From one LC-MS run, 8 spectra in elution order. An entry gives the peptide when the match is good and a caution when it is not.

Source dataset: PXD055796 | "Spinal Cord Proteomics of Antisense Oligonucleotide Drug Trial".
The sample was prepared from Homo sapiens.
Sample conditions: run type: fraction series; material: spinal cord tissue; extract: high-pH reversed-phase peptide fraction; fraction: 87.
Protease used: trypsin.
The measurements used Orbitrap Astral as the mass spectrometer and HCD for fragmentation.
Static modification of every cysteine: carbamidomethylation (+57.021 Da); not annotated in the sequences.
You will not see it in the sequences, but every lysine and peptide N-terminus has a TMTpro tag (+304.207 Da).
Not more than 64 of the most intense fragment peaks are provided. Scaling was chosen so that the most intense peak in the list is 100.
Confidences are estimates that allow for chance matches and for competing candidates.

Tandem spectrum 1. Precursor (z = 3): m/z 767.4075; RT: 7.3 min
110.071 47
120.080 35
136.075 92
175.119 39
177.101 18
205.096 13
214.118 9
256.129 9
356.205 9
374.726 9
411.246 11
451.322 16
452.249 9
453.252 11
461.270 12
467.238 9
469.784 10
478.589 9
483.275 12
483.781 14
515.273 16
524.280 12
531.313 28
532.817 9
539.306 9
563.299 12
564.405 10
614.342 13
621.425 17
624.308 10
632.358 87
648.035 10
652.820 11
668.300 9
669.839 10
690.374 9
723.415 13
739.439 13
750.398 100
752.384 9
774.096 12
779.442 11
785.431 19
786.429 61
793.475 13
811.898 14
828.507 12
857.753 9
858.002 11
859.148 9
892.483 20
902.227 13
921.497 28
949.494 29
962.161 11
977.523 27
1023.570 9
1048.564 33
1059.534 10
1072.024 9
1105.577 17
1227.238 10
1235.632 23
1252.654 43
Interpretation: PETPGYVGFANLPNQVHR, probability 0.99
Matched intensity: 61%
From protein: Septin-2 (SEPTIN2, Q15019)
Peak identities:
110.071 47 "imm(H)"
120.080 35 "imm(F)"
136.075 92 "imm(Y)"
175.119 39 "y1"
177.101 18 "GF-CO internal"
205.096 13 "GF internal"
214.118 9 "unassigned"
256.129 9 "TPG internal"
356.205 9 "unassigned"
374.726 9 "unassigned"
411.246 11 "y3"
451.322 16 "unassigned"
452.249 9 "unassigned"
453.252 11 "unassigned"
461.270 12 "unassigned"
467.238 9 "unassigned"
469.784 10 "unassigned"
478.589 9 "unassigned"
483.275 12 "unassigned"
483.781 14 "unassigned"
515.273 16 "unassigned"
524.280 12 "unassigned"
531.313 28 "b2"
532.817 9 "unassigned"
539.306 9 "y4"
563.299 12 "unassigned"
564.405 10 "unassigned"
614.342 13 "b3-H2O"
621.425 17 "unassigned"
624.308 10 "unassigned"
632.358 87 "b3"
648.035 10 "unassigned"
652.820 11 "unassigned"
668.300 9 "unassigned"
669.839 10 "unassigned"
690.374 9 "unassigned"
723.415 13 "unassigned"
739.439 13 "unassigned"
750.398 100 "y6"
752.384 9 "unassigned"
774.096 12 "unassigned"
779.442 11 "unassigned"
785.431 19 "unassigned"
786.429 61 "b5"
793.475 13 "unassigned"
811.898 14 "unassigned"
828.507 12 "unassigned"
857.753 9 "unassigned"
858.002 11 "unassigned"
859.148 9 "unassigned"
892.483 20 "unassigned"
902.227 13 "unassigned"
921.497 28 "a6"
949.494 29 "b6"
962.161 11 "unassigned"
977.523 27 "y8"
1023.570 9 "unassigned"
1048.564 33 "b7"
1059.534 10 "unassigned"
1072.024 9 "unassigned"
1105.577 17 "b8"
1227.238 10 "unassigned"
1235.632 23 "y11-NH3"
1252.654 43 "b9"

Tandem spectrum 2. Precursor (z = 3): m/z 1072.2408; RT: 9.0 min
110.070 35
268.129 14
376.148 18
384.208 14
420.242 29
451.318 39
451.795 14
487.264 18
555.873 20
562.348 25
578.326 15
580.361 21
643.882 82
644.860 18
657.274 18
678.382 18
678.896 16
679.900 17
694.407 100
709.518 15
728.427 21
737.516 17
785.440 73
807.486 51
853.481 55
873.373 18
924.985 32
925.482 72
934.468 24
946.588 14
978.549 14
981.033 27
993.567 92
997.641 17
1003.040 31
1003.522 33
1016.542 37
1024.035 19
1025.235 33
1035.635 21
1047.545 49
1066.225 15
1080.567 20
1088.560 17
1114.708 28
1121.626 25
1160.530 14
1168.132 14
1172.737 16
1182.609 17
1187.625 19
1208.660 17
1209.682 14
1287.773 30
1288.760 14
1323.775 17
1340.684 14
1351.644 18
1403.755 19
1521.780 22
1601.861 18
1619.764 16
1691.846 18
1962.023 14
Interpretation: KYTLGDAPDYDRSQ[Deamidated]WLNEK picked at isotope +2, probability 0.55; or KYTLGDAPDYDRSQWLNEK picked at isotope +3, probability 0.35
A deamidated peptide is hard to tell from a heavier isotope of the unmodified one.
From protein: Glutathione S-transferase Mu 5 (GSTM5, P46439)
Peak identities (best match):
110.070 35 "unassigned"
268.129 14 "unassigned"
376.148 18 "PDY internal"
384.208 14 "unassigned"
420.242 29 "unassigned"
451.318 39 "y1"
451.795 14 "unassigned"
487.264 18 "unassigned"
555.873 20 "unassigned"
562.348 25 "y2-H2O"
578.326 15 "unassigned"
580.361 21 "y2"
643.882 82 "b6(2+)"
644.860 18 "unassigned"
657.274 18 "unassigned"
678.382 18 "unassigned"
678.896 16 "unassigned"
679.900 17 "unassigned"
694.407 100 "y3"
709.518 15 "a1"
728.427 21 "unassigned"
737.516 17 "b1"
785.440 73 "b9(2+)"
807.486 51 "y4"
853.481 55 "unassigned"
873.373 18 "unassigned"
924.985 32 "unassigned"
925.482 72 "unassigned"
934.468 24 "unassigned"
946.588 14 "unassigned"
978.549 14 "unassigned"
981.033 27 "unassigned"
993.567 92 "y5"
997.641 17 "unassigned"
1003.040 31 "unassigned"
1003.522 33 "unassigned"
1016.542 37 "unassigned"
1024.035 19 "unassigned"
1025.235 33 "unassigned"
1035.635 21 "unassigned"
1047.545 49 "unassigned"
1066.225 15 "unassigned"
1080.567 20 "unassigned"
1088.560 17 "unassigned"
1114.708 28 "b4"
1121.626 25 "unassigned"
1160.530 14 "unassigned"
1168.132 14 "unassigned"
1172.737 16 "unassigned"
1182.609 17 "unassigned"
1187.625 19 "unassigned"
1208.660 17 "unassigned"
1209.682 14 "unassigned"
1287.773 30 "unassigned"
1288.760 14 "unassigned"
1323.775 17 "unassigned"
1340.684 14 "unassigned"
1351.644 18 "unassigned"
1403.755 19 "unassigned"
1521.780 22 "unassigned"
1601.861 18 "unassigned"
1619.764 16 "unassigned"
1691.846 18 "unassigned"
1962.023 14 "unassigned"

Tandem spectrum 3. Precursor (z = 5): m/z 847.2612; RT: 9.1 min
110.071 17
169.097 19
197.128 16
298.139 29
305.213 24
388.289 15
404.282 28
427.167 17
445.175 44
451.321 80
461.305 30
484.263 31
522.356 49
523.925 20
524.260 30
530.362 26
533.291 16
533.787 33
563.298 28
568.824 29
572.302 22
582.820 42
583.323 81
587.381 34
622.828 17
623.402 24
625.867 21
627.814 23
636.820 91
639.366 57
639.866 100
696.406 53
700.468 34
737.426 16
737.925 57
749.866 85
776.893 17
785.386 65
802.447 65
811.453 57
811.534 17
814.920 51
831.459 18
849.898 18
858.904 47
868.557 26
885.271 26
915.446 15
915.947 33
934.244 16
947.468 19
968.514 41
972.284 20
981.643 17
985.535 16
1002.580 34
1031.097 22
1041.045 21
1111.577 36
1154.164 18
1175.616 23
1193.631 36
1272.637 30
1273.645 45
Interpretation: VHVSEEGTEPEAM[Oxidation]LQVLGPKPALPAGTEDTAK picked at isotope +2, probability 0.90
Matched intensity: 49%
From protein: Gelsolin (GSN, P06396)
Peak identities:
110.071 17 "imm(H)"
169.097 19 "unassigned"
197.128 16 "unassigned"
298.139 29 "PEA internal"
305.213 24 "cleaved tag"
388.289 15 "unassigned"
404.282 28 "b1"
427.167 17 "unassigned"
445.175 44 "PEAM[Oxidation] internal"
451.321 80 "y1"
461.305 30 "unassigned"
484.263 31 "b6-H2O(2+)"
522.356 49 "y2"
523.925 20 "unassigned"
524.260 30 "unassigned"
530.362 26 "unassigned"
533.291 16 "unassigned"
533.787 33 "unassigned"
563.298 28 "b8-H2O(2+)"
568.824 29 "unassigned"
572.302 22 "b8(2+)"
582.820 42 "unassigned"
583.323 81 "unassigned"
587.381 34 "GPK internal"
622.828 17 "unassigned"
623.402 24 "y3"
625.867 21 "unassigned"
627.814 23 "b9-H2O(2+)"
636.820 91 "b9(2+)"
639.366 57 "unassigned"
639.866 100 "unassigned"
696.406 53 "unassigned"
700.468 34 "LGPK internal"
737.426 16 "unassigned"
737.925 57 "unassigned"
749.866 85 "b11(2+)"
776.893 17 "unassigned"
785.386 65 "b12(2+)"
802.447 65 "unassigned"
811.453 57 "unassigned"
811.534 17 "PKPAL internal"
814.920 51 "unassigned"
831.459 18 "unassigned"
849.898 18 "b13-H2O(2+)"
858.904 47 "b13(2+)"
868.557 26 "unassigned"
885.271 26 "unassigned"
915.446 15 "b14(2+)"
915.947 33 "b14(2+) M+1"
934.244 16 "unassigned"
947.468 19 "unassigned"
968.514 41 "y6"
972.284 20 "unassigned"
981.643 17 "unassigned"
985.535 16 "unassigned"
1002.580 34 "y14(2+)"
1031.097 22 "y15(2+)"
1041.045 21 "unassigned"
1111.577 36 "unassigned"
1154.164 18 "unassigned"
1175.616 23 "y9-H2O"
1193.631 36 "y9"
1272.637 30 "b9"
1273.645 45 "b9 M+1"

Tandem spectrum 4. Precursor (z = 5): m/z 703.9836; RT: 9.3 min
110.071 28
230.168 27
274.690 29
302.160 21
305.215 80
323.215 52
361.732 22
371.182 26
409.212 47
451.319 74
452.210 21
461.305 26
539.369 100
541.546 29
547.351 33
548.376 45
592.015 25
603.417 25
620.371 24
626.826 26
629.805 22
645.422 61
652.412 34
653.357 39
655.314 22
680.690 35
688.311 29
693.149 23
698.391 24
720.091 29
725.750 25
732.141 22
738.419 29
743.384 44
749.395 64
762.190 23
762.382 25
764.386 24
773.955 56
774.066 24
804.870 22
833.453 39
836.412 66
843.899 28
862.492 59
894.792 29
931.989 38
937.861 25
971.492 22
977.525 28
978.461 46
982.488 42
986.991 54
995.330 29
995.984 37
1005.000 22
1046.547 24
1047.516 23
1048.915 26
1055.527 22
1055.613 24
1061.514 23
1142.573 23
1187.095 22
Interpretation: ESVELPLTHPEYYEEM[Oxidation]GIKPPK picked at isotope +1, probability 0.70; or ESVELP[Oxidation]LTHPEYYEEMGIKPPK picked at isotope +1, probability 0.10; or ESVELPLTHP[Oxidation]EYYEEMGIKPPK picked at isotope +1, probability 0.10; or anything else, probability 0.10
These differ only in where the modification sits.
From protein: 26S proteasome regulatory subunit 4 (PSMC1, P62191)
Peak identities (best match):
110.071 28 "imm(H)"
230.168 27 "unassigned"
274.690 29 "y2(2+)"
302.160 21 "unassigned"
305.215 80 "cleaved tag"
323.215 52 "y3(2+)"
361.732 22 "unassigned"
371.182 26 "unassigned"
409.212 47 "unassigned"
451.319 74 "y1"
452.210 21 "unassigned"
461.305 26 "unassigned"
539.369 100 "y4(2+)"
541.546 29 "unassigned"
547.351 33 "unassigned"
548.376 45 "y2"
592.015 25 "unassigned"
603.417 25 "GIK internal"
620.371 24 "unassigned"
626.826 26 "unassigned"
629.805 22 "unassigned"
645.422 61 "y3"
652.412 34 "unassigned"
653.357 39 "unassigned"
655.314 22 "unassigned"
680.690 35 "unassigned"
688.311 29 "unassigned"
693.149 23 "unassigned"
698.391 24 "unassigned"
720.091 29 "unassigned"
725.750 25 "unassigned"
732.141 22 "unassigned"
738.419 29 "unassigned"
743.384 44 "unassigned"
749.395 64 "b4"
762.190 23 "unassigned"
762.382 25 "unassigned"
764.386 24 "unassigned"
773.955 56 "unassigned"
774.066 24 "unassigned"
804.870 22 "unassigned"
833.453 39 "unassigned"
836.412 66 "unassigned"
843.899 28 "unassigned"
862.492 59 "b5"
894.792 29 "unassigned"
931.989 38 "b13(2+)"
937.861 25 "unassigned"
971.492 22 "unassigned"
977.525 28 "unassigned"
978.461 46 "unassigned"
982.488 42 "unassigned"
986.991 54 "unassigned"
995.330 29 "unassigned"
995.984 37 "unassigned"
1005.000 22 "unassigned"
1046.547 24 "unassigned"
1047.516 23 "unassigned"
1048.915 26 "unassigned"
1055.527 22 "unassigned"
1055.613 24 "unassigned"
1061.514 23 "unassigned"
1142.573 23 "unassigned"
1187.095 22 "unassigned"

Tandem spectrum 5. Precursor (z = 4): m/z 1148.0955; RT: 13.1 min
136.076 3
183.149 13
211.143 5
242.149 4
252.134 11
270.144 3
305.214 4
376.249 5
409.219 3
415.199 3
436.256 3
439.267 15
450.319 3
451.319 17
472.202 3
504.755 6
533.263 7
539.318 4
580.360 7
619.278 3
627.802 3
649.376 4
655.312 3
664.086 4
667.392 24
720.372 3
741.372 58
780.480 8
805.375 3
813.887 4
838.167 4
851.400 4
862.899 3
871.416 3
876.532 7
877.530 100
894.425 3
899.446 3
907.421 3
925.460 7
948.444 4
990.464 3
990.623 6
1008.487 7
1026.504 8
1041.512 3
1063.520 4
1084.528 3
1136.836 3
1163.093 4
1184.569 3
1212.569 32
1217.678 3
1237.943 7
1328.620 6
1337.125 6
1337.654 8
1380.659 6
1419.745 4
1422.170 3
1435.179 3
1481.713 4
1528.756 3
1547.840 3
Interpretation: AYSDPSTGEPATYGELQ[Deamidated]QRCRPDQLTGLSLLPLSEK picked at isotope +2, probability 0.35; or AYSDPSTGEPATYGELQQ[Deamidated]RCRPDQLTGLSLLPLSEK picked at isotope +2, probability 0.35; or AYSDPSTGEPATYGELQQRCRPDQLTGLSLLPLSEK picked at isotope +3, probability 0.15; or AYSDPSTGEPATYGELQQRCRPDQ[Deamidated]LTGLSLLPLSEK picked at isotope +2, probability 0.05
A deamidated peptide is hard to tell from a heavier isotope of the unmodified one.
From protein: Plectin (PLEC, Q15149)
Peak identities (best match):
136.076 3 "imm(Y)"
183.149 13 "LP-CO internal"
211.143 5 "LP internal"
242.149 4 "QL internal"
252.134 11 "PAT-H2O internal"
270.144 3 "PAT internal"
305.214 4 "cleaved tag"
376.249 5 "b1"
409.219 3 "unassigned"
415.199 3 "unassigned"
436.256 3 "unassigned"
439.267 15 "y5(2+)"
450.319 3 "unassigned"
451.319 17 "y1"
472.202 3 "PSTGE internal"
504.755 6 "unassigned"
533.263 7 "unassigned"
539.318 4 "b2"
580.360 7 "y2"
619.278 3 "unassigned"
627.802 3 "unassigned"
649.376 4 "y3-H2O"
655.312 3 "unassigned"
664.086 4 "unassigned"
667.392 24 "y3"
720.372 3 "unassigned"
741.372 58 "b4"
780.480 8 "y4"
805.375 3 "unassigned"
813.887 4 "unassigned"
838.167 4 "unassigned"
851.400 4 "unassigned"
862.899 3 "unassigned"
871.416 3 "unassigned"
876.532 7 "unassigned"
877.530 100 "y5"
894.425 3 "unassigned"
899.446 3 "unassigned"
907.421 3 "unassigned"
925.460 7 "b6"
948.444 4 "unassigned"
990.464 3 "unassigned"
990.623 6 "y6"
1008.487 7 "b7-H2O"
1026.504 8 "b7"
1041.512 3 "unassigned"
1063.520 4 "unassigned"
1084.528 3 "unassigned"
1136.836 3 "unassigned"
1163.093 4 "unassigned"
1184.569 3 "a9"
1212.569 32 "b9"
1217.678 3 "unassigned"
1237.943 7 "unassigned"
1328.620 6 "b21-NH3(2+)"
1337.125 6 "b21(2+)"
1337.654 8 "unassigned"
1380.659 6 "b11"
1419.745 4 "unassigned"
1422.170 3 "unassigned"
1435.179 3 "unassigned"
1481.713 4 "b12"
1528.756 3 "unassigned"
1547.840 3 "unassigned"

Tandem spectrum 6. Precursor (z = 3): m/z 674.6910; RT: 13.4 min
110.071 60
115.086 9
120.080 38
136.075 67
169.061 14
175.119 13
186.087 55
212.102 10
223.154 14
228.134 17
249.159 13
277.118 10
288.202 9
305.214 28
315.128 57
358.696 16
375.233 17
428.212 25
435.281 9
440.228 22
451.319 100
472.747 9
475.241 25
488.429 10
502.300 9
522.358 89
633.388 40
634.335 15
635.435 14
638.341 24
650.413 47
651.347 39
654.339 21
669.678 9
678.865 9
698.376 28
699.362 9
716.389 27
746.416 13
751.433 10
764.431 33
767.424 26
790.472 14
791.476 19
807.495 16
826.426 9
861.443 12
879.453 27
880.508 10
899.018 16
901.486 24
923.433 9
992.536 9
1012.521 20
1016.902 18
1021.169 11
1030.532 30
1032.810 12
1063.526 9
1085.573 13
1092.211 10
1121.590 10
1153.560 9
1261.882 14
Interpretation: D[Dehydrated]NLSYIEHIFEISR, probability 0.45; or DNLS[Dehydrated]YIEHIFEISR, probability 0.40
These differ only in where the modification sits.
From protein: Astrocytic phosphoprotein PEA-15 (PEA15, Q15121)
Peak identities (best match):
110.071 60 "imm(H)"
115.086 9 "unassigned"
120.080 38 "imm(F)"
136.075 67 "imm(Y)"
169.061 14 "unassigned"
175.119 13 "y1"
186.087 55 "unassigned"
212.102 10 "unassigned"
223.154 14 "unassigned"
228.134 17 "unassigned"
249.159 13 "unassigned"
277.118 10 "unassigned"
288.202 9 "unassigned"
305.214 28 "cleaved tag"
315.128 57 "unassigned"
358.696 16 "unassigned"
375.233 17 "y3"
428.212 25 "unassigned"
435.281 9 "unassigned"
440.228 22 "unassigned"
451.319 100 "unassigned"
472.747 9 "unassigned"
475.241 25 "unassigned"
488.429 10 "unassigned"
502.300 9 "unassigned"
522.358 89 "unassigned"
633.388 40 "unassigned"
634.335 15 "unassigned"
635.435 14 "unassigned"
638.341 24 "unassigned"
650.413 47 "unassigned"
651.347 39 "y5"
654.339 21 "unassigned"
669.678 9 "unassigned"
678.865 9 "unassigned"
698.376 28 "b4-H2O"
699.362 9 "b4-NH3"
716.389 27 "b4"
746.416 13 "y6-H2O"
751.433 10 "unassigned"
764.431 33 "y6"
767.424 26 "unassigned"
790.472 14 "unassigned"
791.476 19 "unassigned"
807.495 16 "unassigned"
826.426 9 "unassigned"
861.443 12 "b5-H2O"
879.453 27 "b5"
880.508 10 "unassigned"
899.018 16 "unassigned"
901.486 24 "y7"
923.433 9 "unassigned"
992.536 9 "b6"
1012.521 20 "y8-H2O"
1016.902 18 "unassigned"
1021.169 11 "unassigned"
1030.532 30 "y8"
1032.810 12 "unassigned"
1063.526 9 "unassigned"
1085.573 13 "unassigned"
1092.211 10 "unassigned"
1121.590 10 "b7"
1153.560 9 "unassigned"
1261.882 14 "unassigned"

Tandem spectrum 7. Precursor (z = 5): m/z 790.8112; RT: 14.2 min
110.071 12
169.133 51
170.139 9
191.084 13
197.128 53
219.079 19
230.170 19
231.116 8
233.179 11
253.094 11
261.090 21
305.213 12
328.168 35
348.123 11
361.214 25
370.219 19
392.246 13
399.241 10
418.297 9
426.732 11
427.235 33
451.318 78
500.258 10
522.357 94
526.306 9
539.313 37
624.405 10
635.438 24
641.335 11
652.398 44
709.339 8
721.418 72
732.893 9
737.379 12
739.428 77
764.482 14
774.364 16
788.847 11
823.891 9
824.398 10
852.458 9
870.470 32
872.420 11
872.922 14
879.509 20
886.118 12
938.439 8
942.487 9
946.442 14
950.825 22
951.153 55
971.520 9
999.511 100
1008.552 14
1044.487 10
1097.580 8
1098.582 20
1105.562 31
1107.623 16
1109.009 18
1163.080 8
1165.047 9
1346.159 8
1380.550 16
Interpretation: SFISMEVPVMVVN[Deamidated]GKDDMHDVEDELAK picked at isotope +2, probability 0.90
Matched intensity: 78%
From protein: Gamma-adducin (ADD3, Q9UEY8)
Peak identities:
110.071 12 "imm(H)"
169.133 51 "VP-CO internal"
170.139 9 "VP-CO internal M+1"
191.084 13 "SM-CO internal"
197.128 53 "VP internal"
219.079 19 "SM internal"
230.170 19 "unassigned"
231.116 8 "VM internal"
233.179 11 "unassigned"
253.094 11 "HD internal"
261.090 21 "ME internal"
305.213 12 "cleaved tag"
328.168 35 "PVM internal"
348.123 11 "SME internal"
361.214 25 "unassigned"
370.219 19 "unassigned"
392.246 13 "b1"
399.241 10 "unassigned"
418.297 9 "unassigned"
426.732 11 "unassigned"
427.235 33 "VPVM internal"
451.318 78 "y1"
500.258 10 "unassigned"
522.357 94 "y2"
526.306 9 "PVMVV internal"
539.313 37 "b2"
624.405 10 "a3"
635.438 24 "y3"
641.335 11 "PVMVVN[Deamidated] internal"
652.398 44 "b3"
709.339 8 "unassigned"
721.418 72 "b4-H2O"
732.893 9 "unassigned"
737.379 12 "y14(3+)"
739.428 77 "b4"
764.482 14 "y4"
774.364 16 "unassigned"
788.847 11 "unassigned"
823.891 9 "unassigned"
824.398 10 "unassigned"
852.458 9 "b5-H2O"
870.470 32 "b5"
872.420 11 "unassigned"
872.922 14 "unassigned"
879.509 20 "y5"
886.118 12 "unassigned"
938.439 8 "unassigned"
942.487 9 "unassigned"
946.442 14 "unassigned"
950.825 22 "y20(3+)"
951.153 55 "y20(3+) M+1"
971.520 9 "a6"
999.511 100 "b6"
1008.552 14 "y6"
1044.487 10 "unassigned"
1097.580 8 "unassigned"
1098.582 20 "b7"
1105.562 31 "y14(2+)"
1107.623 16 "y7"
1109.009 18 "unassigned"
1163.080 8 "y15(2+)"
1165.047 9 "unassigned"
1346.159 8 "unassigned"
1380.550 16 "unassigned"

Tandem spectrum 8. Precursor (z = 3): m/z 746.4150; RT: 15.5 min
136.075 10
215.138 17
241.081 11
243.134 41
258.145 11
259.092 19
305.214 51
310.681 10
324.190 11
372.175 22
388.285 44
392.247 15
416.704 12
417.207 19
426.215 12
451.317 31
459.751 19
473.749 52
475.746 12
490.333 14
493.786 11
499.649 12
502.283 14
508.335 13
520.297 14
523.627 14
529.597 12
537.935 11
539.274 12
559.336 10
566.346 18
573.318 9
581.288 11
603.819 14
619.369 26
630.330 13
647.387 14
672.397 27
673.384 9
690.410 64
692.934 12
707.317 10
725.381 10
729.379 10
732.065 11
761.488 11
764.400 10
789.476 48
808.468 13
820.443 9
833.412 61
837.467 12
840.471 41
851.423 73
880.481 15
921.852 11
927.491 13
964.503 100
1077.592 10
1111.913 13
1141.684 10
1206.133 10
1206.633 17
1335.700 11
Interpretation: SEWGSLLEELVAE[Dehydrated]GK, probability 0.85; or anything else, probability 0.15
Matched intensity: 47%
From protein: ATP-dependent 6-phosphofructokinase, liver type (PFKL, P17858)
Peak identities:
136.075 10 "unassigned"
215.138 17 "unassigned"
241.081 11 "unassigned"
243.134 41 "unassigned"
258.145 11 "GSL internal"
259.092 19 "unassigned"
305.214 51 "cleaved tag"
310.681 10 "unassigned"
324.190 11 "unassigned"
372.175 22 "LEE internal"
388.285 44 "unassigned"
392.247 15 "b1"
416.704 12 "unassigned"
417.207 19 "unassigned"
426.215 12 "unassigned"
451.317 31 "y1"
459.751 19 "unassigned"
473.749 52 "unassigned"
475.746 12 "unassigned"
490.333 14 "y2-H2O"
493.786 11 "unassigned"
499.649 12 "unassigned"
502.283 14 "unassigned"
508.335 13 "y2"
520.297 14 "unassigned"
523.627 14 "unassigned"
529.597 12 "unassigned"
537.935 11 "unassigned"
539.274 12 "unassigned"
559.336 10 "unassigned"
566.346 18 "unassigned"
573.318 9 "unassigned"
581.288 11 "unassigned"
603.819 14 "unassigned"
619.369 26 "y3"
630.330 13 "unassigned"
647.387 14 "unassigned"
672.397 27 "y4-H2O"
673.384 9 "y4-NH3"
690.410 64 "y4"
692.934 12 "unassigned"
707.317 10 "unassigned"
725.381 10 "unassigned"
729.379 10 "unassigned"
732.065 11 "unassigned"
761.488 11 "unassigned"
764.400 10 "b4"
789.476 48 "y5"
808.468 13 "unassigned"
820.443 9 "unassigned"
833.412 61 "b5-H2O"
837.467 12 "unassigned"
840.471 41 "unassigned"
851.423 73 "b5"
880.481 15 "unassigned"
921.852 11 "unassigned"
927.491 13 "unassigned"
964.503 100 "b6"
1077.592 10 "b7"
1111.913 13 "unassigned"
1141.684 10 "unassigned"
1206.133 10 "unassigned"
1206.633 17 "b8"
1335.700 11 "b9"